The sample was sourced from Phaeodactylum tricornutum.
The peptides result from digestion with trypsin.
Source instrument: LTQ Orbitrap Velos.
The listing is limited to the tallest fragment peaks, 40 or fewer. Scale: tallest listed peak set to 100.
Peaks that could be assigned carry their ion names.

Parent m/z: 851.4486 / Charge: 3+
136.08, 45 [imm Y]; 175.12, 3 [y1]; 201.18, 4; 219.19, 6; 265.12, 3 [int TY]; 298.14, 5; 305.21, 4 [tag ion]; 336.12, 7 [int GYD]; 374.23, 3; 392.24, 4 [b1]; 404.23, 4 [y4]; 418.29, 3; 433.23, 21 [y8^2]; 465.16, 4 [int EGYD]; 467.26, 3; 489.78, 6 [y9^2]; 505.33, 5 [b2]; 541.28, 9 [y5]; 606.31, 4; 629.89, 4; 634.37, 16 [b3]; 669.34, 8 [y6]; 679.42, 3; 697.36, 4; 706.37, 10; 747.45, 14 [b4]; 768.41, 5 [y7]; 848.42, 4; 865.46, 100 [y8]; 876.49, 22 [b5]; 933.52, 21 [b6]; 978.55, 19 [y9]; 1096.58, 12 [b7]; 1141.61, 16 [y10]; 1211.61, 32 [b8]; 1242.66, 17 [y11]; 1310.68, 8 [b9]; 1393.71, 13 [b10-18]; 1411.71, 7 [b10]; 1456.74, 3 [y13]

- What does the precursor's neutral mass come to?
  2551.324 Da. Working: subtract the proton mass 1.00728 from the m/z, then multiply by 3.

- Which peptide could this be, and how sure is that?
  * (+304.21)-SLELEGYDVTYLPVQHATGR - 99%

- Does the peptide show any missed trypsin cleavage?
  None were missed.